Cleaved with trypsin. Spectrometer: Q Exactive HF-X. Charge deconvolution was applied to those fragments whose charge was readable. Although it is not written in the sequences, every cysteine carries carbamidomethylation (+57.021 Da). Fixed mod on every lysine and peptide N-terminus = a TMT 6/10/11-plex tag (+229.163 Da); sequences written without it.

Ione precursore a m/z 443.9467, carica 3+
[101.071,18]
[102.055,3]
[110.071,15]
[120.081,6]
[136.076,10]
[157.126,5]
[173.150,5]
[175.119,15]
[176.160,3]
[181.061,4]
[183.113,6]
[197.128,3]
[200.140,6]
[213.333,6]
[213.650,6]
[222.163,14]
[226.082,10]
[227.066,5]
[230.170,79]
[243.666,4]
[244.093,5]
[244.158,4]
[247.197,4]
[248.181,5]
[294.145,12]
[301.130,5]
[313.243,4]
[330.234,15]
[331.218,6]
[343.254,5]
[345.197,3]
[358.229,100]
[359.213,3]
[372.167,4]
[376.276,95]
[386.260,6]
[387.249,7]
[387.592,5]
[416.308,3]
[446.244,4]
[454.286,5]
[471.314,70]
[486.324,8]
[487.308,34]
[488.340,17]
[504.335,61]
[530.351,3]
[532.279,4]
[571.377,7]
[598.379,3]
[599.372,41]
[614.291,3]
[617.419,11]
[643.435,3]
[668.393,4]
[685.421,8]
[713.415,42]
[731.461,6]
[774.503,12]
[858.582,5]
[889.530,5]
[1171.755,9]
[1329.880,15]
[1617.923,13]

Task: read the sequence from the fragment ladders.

In neutral form, the 3+ precursor at m/z 443.9467 has a mass of 1328.818 Da.

From a start of water plus a proton (19.018), the y ions read from the C-terminal end:
y1 376.276: +357.258 = K(+229.16)
y2 504.335: +128.059 = Q
y3 617.419: +113.084 = L/I
y4 731.461: +114.042 = N
Final y -> MH+: 598.36 = an unread stretch

b series, reading in from the N-terminus, initial value a proton (1.007):
b1 358.229: +357.222 = Q with the terminal +229.16
b2 471.314: +113.085 = L/I
b3 599.372: +128.058 = Q
b4 713.415: +114.043 = N
Difference between MH+ less water and the last b ion: 598.40 = an unread stretch

The peptide assignment is QIQNLQK, for which the calculated mass is 1328.818 Da. The steps do not tell L from I, so the letters chosen there are not shown by the ladders.

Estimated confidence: very strong, 99%
Assigned peaks: {"376.276": "y1", "504.335": "y2", "617.419": "y3", "731.461": "y4", "358.229": "b1", "471.314": "b2", "599.372": "b3", "713.415": "b4", "486.324": "y2-H2O", "487.308": "y2-NH3", "244.158": "y2-NH3^2", "454.286": "b2-NH3", "330.234": "a1", "571.377": "a3", "685.421": "a4", "101.071": "imm. Q", "230.170": "cleaved tag"}